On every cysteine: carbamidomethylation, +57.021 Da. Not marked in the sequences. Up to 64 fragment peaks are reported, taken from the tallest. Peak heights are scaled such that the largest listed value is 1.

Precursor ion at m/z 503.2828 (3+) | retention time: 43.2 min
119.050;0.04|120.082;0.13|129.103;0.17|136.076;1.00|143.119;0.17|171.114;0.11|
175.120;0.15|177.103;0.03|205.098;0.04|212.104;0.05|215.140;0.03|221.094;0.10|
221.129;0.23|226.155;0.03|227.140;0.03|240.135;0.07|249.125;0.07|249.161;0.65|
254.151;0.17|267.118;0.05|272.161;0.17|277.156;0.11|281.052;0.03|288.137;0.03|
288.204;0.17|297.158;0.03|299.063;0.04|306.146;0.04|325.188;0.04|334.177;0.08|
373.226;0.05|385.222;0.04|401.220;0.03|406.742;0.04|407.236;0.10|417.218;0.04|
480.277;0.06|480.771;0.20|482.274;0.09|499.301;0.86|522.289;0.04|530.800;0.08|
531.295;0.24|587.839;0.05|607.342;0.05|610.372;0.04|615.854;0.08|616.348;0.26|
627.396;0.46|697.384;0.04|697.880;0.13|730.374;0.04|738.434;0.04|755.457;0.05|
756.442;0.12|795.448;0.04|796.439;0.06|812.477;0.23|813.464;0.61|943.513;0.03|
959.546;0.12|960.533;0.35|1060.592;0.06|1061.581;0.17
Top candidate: IYGLTFGQ(deam)KPNLR [0.99]
Modified residues: deamidation on Q8 | Mass error: +4.7 ppm | Matched intensity: 84% | Bonds covered: 11 of 12 | From protein: Podocan (PODN, Q7Z5L7) | Protein positions: 182-194 | Species: Homo sapiens | Observed mass: 1506.827 Da | Residues whose order the peaks leave open: P10-N11
Annotated peaks:
120.08,Imm-F
136.08,Imm-Y
143.12,int(GL-CO)
171.11,int(GL)
175.12,y1
177.10,int(FG-CO)
205.10,int(FG)
212.10,int(PN)
215.14,int(LT)
221.09,int(YG)
221.13,int(TF-CO)
226.16,int(KP)
249.13,int(TF)
249.16,a2
254.15,int(GLT-H2O)
272.16,int(GLT)
277.16,b2
288.14,int(TFG-H2O)
288.20,y2
306.15,int(TFG)
325.19,int(PNL)
334.18,b3
385.22,y3-NH3
407.24,y7^2+
480.77,y8^2+
482.27,y4-NH3
499.30,y4
522.29,y9-H2O^2+
531.30,y9^2+
587.84,y10^2+
607.34,y11-H2O^2+
610.37,y5-NH3
616.35,y11^2+
627.40,y5
697.88,y12^2+
756.44,y6
796.44,y7-NH3
813.46,y7
943.51,y8-NH3
960.53,y8
1061.58,y9

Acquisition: Derived from Homo sapiens. The protein sample was treated with trypsin for digestion. Ion dissociation was performed by HCD.